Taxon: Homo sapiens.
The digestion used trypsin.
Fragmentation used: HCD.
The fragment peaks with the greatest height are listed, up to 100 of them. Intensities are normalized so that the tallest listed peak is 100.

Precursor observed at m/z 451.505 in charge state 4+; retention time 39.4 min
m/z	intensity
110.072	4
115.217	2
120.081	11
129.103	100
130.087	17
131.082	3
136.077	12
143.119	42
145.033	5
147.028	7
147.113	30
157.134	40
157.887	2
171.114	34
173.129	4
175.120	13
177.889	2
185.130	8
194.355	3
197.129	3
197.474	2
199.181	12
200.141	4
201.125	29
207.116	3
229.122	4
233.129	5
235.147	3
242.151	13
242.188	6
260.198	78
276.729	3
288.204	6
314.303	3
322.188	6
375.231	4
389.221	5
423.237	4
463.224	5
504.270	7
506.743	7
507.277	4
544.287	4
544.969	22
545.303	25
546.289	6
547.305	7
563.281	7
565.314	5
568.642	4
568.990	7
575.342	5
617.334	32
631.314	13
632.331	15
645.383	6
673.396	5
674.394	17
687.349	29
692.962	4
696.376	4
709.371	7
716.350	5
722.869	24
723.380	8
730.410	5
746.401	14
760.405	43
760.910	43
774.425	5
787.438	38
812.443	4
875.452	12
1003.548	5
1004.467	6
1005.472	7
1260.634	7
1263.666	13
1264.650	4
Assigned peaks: y1 +K (147.113), y2 +L (260.198), y3 +D (375.231), y4 +E (504.270), y6 +EI (746.401), y7 +E (875.452), y8 +K (1003.548), y10 +PY (1263.666), y10(2+) (632.331), y11(2+) +K (696.376), y13(2+) +GA (760.405), y13(3+) (507.277), y14(3+) +L (544.969), y15(3+) +A (568.642), b2 +VA (171.114), y1-H2O (129.103), y1-NH3 (130.087), y2-H2O (242.188), y12-NH3(2+) (723.380), a2 (143.119), int ALG (242.151), int KPY (389.221), imm. Y (136.077), y14(3+) isotope (545.303), y13(2+) isotope (760.910)
Call: VALGAKPYKEEIEDLK - confident, 99%
PTMs: none
Calculated mass: 1801.9826 Da
Explained intensity: 55%
Cleavages seen: 12 of 15
Protein match: Centromere-associated protein E (CENPE, Q02224)
Taxon: Homo sapiens
Neutral mass: 1801.991 Da
Order taken from the database: G4-A5, P7-Y8, E11-I12